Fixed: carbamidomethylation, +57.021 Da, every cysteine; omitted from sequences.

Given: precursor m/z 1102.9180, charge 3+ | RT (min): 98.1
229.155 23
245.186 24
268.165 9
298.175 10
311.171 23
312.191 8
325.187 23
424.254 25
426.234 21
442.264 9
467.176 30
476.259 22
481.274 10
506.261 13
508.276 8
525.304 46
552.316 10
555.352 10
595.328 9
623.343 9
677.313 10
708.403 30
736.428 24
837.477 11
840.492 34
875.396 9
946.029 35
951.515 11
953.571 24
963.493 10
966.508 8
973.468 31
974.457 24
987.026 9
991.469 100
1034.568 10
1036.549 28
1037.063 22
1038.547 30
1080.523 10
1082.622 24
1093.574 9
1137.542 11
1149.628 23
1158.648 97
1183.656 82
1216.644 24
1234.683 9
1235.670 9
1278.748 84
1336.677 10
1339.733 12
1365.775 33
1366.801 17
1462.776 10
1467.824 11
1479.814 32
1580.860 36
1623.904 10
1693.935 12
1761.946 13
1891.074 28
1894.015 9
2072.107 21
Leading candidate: SN[Deamidated]YTPITNVPPEVTVLTNSPVELREPNVLI, probability 90%
Molecular formula: C148H240N36O49 | Monoisotopic mass: 3305.7395 Da | Error: -2.2 ppm | Share of listed intensity explained: 54% | Bond coverage: 13 of 29 | From protein: HLA class II histocompatibility antigen, DR alpha chain (HLA-DRA, P01903) | Residues the ladder does not order: S1-T4, P5-I6, T7-V9, P10-V15, P20-V21, R24-E25, P26-V28
Fragment matches: 245.186 = y2, 311.171 = int. NVP, 312.191 = int. TPI, 424.254 = int. PNVL, 426.234 = int. PITN, 467.176 = b4, 525.304 = int. PITNV, 555.352 = y5, 623.343 = int. PPEVTV, 677.313 = b6, 840.492 = y7, 953.571 = y8, 973.468 = b9-H2O, 974.457 = b9-NH3, 991.469 = b9, 1082.622 = y9, 1149.628 = y21-H2O 2+, 1158.648 = y21 2+, 1278.748 = y11, 1365.775 = y12, 1462.776 = y13-NH3, 1479.814 = y13, 1580.860 = y14, 1693.935 = y15

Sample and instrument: In terms of species, the sample is from Homo sapiens. Sample conditions: material: lung tissue; clinical group: lung adenocarcinoma tumor; method: nanoLC-MS/MS, Q Exactive Plus, data-dependent, label-free. For these spectra the fragmentation method was HCD.